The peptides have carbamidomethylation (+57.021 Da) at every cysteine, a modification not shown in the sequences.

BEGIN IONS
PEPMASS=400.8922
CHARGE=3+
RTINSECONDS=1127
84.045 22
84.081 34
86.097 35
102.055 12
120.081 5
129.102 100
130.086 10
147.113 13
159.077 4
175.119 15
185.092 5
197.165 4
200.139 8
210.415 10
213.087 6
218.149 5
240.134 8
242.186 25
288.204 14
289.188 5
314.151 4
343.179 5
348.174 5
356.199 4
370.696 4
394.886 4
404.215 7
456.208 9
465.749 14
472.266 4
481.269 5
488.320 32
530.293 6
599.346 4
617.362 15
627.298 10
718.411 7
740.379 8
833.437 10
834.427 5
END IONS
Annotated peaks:
175.119 → y1
288.204 → y2
488.320 → y4
617.362 → y5
481.269 → y8++
240.134 → b2
456.208 → b4
599.346 → y5-H2O
472.266 → y8-H2O++
348.174 → b6-H2O++
84.045 → a1
394.886 → p-H2O+++
84.081 → imm(K-NH3)
86.097 → imm(L/I)
102.055 → imm(E)
Peptide call: (-17.03)-QKTDKESLLR
Probability: 99%
Precursor mass error: +3.1 ppm
Explained intensity: 43%
Bond coverage: 6 of 9
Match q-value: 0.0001
Protein match: non-specific serine/threonine protein kinase (TGGT1_301440, S7UHK8)
Residues: 89-98
Organism: Toxoplasma gondii

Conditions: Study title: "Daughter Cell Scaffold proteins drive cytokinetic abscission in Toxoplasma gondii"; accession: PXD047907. Sample: Toxoplasma gondii GT1. Sample conditions: material: tachyzoites. The digest was prepared with trypsin. Mass spectrometer: Q Exactive.